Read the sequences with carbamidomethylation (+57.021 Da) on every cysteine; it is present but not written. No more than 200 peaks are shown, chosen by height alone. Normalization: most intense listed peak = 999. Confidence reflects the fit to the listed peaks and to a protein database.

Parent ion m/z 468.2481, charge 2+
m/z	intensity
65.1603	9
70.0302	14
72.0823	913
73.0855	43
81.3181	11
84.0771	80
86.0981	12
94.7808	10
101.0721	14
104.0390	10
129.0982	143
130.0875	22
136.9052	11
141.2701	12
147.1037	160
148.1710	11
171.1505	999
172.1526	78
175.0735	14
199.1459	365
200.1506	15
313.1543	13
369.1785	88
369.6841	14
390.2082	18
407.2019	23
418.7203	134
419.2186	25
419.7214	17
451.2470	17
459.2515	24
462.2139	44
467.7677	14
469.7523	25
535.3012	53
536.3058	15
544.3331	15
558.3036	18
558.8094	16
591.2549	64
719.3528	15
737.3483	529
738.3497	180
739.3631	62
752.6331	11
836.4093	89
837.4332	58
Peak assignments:
407.2019 y3 +MEK
535.3012 y4 +K
737.3483 y6 +SD
369.1785 y6^2
836.4093 y7 +V
418.7203 y7^2
199.1459 b2 +VV
130.0875 y1-NH3
719.3528 y6-H2O
171.1505 a2
459.2515 parent-H2O^2
72.0823 imm V
73.0855 imm V 13C
172.1526 a2 13C
200.1506 b2 13C
369.6841 y6^2 13C
419.2186 y7^2 13C
419.7214 y7^2 13C2
536.3058 y4 13C
738.3497 y6 13C
First choice: VVSDKMEK, 0.75

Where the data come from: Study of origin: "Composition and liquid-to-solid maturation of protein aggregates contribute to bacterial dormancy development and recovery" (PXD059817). The sample was sourced from Escherichia coli. Sample details: material: cells; extract: insoluble protein aggregates (detergent-washed pellet). The protease here was trypsin. Which instrument? Q Exactive HF.